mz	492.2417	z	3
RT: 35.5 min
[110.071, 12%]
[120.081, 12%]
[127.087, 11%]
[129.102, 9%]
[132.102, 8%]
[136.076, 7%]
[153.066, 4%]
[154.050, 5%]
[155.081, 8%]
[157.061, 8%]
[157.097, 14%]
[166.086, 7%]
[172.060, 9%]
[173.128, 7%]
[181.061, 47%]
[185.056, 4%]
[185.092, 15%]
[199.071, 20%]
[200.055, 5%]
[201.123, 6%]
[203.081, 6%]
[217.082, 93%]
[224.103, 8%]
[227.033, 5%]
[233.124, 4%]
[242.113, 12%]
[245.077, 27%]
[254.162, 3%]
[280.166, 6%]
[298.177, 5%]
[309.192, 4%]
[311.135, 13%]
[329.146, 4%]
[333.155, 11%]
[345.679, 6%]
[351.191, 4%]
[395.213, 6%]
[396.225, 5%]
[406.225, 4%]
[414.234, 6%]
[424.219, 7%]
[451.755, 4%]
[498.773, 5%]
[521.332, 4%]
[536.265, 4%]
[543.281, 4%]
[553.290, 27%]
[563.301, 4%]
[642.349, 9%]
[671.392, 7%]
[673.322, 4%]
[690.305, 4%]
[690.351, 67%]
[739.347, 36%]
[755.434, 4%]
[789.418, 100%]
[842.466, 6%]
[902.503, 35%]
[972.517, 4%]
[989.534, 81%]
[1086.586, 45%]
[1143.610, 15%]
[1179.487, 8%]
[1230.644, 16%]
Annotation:
* 166.086 = y(1)+ +F
* 553.290 = y(4)+ +RKC
* 690.351 = y(5)+ +H
* 345.679 = y(5)++
* 789.418 = y(6)+ +V
* 395.213 = y(6)++
* 902.503 = y(7)+ +I
* 451.755 = y(7)++
* 989.534 = y(8)+ +S
* 1086.586 = y(9)+ +P
* 1143.610 = y(10)+ +G
* 1230.644 = y(11)+ +S
* 245.077 = b(2)+ +DE
* 536.265 = y(4)-NH3+
* 673.322 = y(5)-NH3+
* 972.517 = y(8)-NH3+
* 563.301 = y(10)-H2O++
* 217.082 = a(2)+
* 127.087 = int(GP-CO)
* 155.081 = int(GP)
* 157.097 = int(PS-CO)
* 173.128 = int(SI-CO)
* 185.092 = int(PS)
* 201.123 = int(SI)
* 224.103 = int(SGP-H2O)
* 242.113 = int(SGP)
* 280.166 = int(PSI-H2O)
* 298.177 = int(PSI)
* 329.146 = int(SGPS)
* 521.332 = int(VHRK)
* 110.071 = immonium H
* 120.081 = immonium F
Top candidate: DESGPSIVHRKCF (secure)
PTMs: none
Theoretical neutral mass: 1473.7034 Da
Intensity explained: 70%
Backbone bonds with an ion: 9 of 12
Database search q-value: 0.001
Precursor neutral mass: 1473.703 Da

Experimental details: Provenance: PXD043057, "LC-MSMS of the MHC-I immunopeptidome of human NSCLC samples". Taxon: Homo sapiens. Recorded for this sample: material: lung tumor tissue; clinical group: non-small cell lung carcinoma; extract: MHC class I immunoprecipitation (W6/32), eluted peptides. The peptides went into the measurement without being digested by a protease. Tandem mass spectra were obtained on orbitrap.